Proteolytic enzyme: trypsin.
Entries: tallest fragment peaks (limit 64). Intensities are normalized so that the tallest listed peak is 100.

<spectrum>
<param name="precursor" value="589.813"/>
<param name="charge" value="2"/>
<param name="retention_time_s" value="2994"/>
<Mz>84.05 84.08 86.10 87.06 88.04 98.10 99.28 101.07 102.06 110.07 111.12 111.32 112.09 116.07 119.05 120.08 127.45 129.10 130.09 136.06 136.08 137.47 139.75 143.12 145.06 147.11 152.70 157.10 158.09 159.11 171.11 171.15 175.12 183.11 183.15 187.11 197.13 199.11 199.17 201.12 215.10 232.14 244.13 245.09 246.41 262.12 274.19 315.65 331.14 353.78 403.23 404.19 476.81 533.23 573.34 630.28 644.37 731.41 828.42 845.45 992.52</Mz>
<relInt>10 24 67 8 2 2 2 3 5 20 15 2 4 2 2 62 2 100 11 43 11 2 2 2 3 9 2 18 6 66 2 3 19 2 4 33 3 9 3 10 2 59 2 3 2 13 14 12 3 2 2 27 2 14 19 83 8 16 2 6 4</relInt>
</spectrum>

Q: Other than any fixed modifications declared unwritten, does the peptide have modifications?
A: Negative.

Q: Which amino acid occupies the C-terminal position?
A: Arginine, written R.

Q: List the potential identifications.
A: SVFNSAGLEVR - 99%

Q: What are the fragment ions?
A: immonium E-H2O = 84.05; immonium L/I = 86.10; immonium N = 87.06; immonium E = 102.06; immonium R-NH3 = 112.09; immonium F = 120.08; y1-NH3 = 158.09; a2 = 159.11; y1 = 175.12; b2 = 187.11; y2 = 274.19; y3 = 403.23; y5 = 573.34; y6 = 644.37; y7 = 731.41; y8-NH3 = 828.42; y8 = 845.45; y9 = 992.52

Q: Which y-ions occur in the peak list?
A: y1, y2, y3, y5, y6, y7, y8 and y9.

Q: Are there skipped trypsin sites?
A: The peptide contains none.

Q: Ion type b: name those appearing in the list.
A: b2.